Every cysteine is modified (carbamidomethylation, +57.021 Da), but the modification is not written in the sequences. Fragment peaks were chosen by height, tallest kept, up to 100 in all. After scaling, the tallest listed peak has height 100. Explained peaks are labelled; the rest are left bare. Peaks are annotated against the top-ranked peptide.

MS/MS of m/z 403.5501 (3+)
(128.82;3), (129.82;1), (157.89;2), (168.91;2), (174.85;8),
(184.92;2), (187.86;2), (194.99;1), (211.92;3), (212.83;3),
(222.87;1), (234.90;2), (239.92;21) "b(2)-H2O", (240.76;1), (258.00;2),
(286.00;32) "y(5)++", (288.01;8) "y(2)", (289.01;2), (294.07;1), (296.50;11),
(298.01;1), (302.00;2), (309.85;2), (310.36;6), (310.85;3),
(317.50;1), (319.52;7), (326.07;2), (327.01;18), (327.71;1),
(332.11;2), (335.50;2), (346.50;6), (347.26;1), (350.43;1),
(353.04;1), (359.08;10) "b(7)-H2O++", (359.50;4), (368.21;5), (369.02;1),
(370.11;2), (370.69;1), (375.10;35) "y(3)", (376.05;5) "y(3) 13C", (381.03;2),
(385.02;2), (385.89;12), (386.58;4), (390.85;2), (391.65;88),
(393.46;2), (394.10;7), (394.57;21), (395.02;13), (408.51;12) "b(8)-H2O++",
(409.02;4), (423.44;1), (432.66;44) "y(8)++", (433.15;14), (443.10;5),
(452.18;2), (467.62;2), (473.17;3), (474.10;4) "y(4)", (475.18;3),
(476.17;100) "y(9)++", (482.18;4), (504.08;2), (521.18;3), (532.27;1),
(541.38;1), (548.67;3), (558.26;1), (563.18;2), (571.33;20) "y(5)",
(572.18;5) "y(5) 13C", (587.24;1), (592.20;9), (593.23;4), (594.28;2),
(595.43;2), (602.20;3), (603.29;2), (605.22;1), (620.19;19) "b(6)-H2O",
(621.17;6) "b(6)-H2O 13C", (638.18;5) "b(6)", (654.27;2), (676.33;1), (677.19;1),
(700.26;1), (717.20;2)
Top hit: EQSGHVPVSIR - confident
PTMs: none
Formula: C51H85N17O17
Precursor error: -2.0 ppm
Share of listed intensity explained: 48%
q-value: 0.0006
From protein: Chaperone protein HtpG (htpG, A0A7Y2R8K5)

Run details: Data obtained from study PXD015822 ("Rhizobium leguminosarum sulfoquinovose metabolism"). Organism of origin: Rhizobium cf. leguminosarum. Sample conditions: material: whole cell lysate; treatment: sulfoquinovose. Digest: trypsin. Spectra were recorded on LTQ Orbitrap Elite using CID fragmentation. Fragment m/z values are accurate only to about 0.5.